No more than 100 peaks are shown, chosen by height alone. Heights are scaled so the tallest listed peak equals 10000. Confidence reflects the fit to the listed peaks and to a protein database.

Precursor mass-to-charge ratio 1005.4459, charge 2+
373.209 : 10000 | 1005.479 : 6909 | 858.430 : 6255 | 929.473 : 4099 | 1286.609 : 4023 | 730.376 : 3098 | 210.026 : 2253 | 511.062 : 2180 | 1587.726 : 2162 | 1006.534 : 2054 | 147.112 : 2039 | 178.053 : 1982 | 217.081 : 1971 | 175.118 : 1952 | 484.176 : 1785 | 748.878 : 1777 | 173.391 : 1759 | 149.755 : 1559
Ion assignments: y1 147.112 | y3 373.209 | y7 730.376 | y9 858.430 | y10 929.473 | y13 1286.609 | b2 217.081
Best hit: ESEQSYGNWAGAGATQPEK (0.90)
Error: +0.5 ppm
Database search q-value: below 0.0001
From protein: RESC1/2 CYTH-like domain-containing protein (LtaPh_2206300, A0A640KGE7)
Protein positions: 148-166
Precursor neutral mass: 2008.877 Da
Residues the ladder does not order: E1-S2, E3-Y6, G7-W9, G11-A12, G13-Q16, P17-E18

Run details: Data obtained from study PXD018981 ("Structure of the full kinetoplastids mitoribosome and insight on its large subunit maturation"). Species in the dataset: Leishmania tarentolae and Trypanosoma cruzi cruzi. Protein cleavage by trypsin. Spectra were acquired by HCD fragmentation; the instrument was Q Exactive.